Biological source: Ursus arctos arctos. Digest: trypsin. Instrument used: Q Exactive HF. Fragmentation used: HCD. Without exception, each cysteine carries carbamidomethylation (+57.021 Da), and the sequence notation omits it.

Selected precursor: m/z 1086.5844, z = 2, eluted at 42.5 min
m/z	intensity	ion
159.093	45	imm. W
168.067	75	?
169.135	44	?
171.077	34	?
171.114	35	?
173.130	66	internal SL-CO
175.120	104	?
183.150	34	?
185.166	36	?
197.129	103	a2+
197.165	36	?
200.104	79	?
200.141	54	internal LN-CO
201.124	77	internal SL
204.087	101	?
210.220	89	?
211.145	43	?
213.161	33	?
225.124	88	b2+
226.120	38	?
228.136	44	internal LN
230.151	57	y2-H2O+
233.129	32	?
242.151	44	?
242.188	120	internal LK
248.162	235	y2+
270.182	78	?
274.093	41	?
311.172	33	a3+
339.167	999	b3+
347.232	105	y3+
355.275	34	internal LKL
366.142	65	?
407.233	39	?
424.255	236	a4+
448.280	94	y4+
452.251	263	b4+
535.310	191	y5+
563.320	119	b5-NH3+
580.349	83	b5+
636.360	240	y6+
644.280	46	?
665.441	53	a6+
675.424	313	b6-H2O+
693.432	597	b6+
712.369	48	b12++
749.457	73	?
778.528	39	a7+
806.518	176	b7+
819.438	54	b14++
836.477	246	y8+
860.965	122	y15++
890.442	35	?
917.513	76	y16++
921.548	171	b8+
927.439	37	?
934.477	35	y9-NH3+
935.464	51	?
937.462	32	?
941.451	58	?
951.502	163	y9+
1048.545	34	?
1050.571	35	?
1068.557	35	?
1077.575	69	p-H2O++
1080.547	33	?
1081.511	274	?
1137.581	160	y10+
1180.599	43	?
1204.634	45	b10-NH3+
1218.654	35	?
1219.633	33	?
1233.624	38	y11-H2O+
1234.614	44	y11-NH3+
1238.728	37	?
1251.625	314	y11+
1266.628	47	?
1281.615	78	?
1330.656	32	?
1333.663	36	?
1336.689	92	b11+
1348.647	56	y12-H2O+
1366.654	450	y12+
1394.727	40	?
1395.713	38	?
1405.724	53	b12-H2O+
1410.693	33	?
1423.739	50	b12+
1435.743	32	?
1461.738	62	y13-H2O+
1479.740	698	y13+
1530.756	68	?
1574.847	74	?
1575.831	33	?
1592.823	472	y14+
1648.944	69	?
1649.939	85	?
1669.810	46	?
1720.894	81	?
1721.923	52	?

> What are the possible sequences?
(pyro)-QLNLKLLDNWDSLTSTVTK - 99%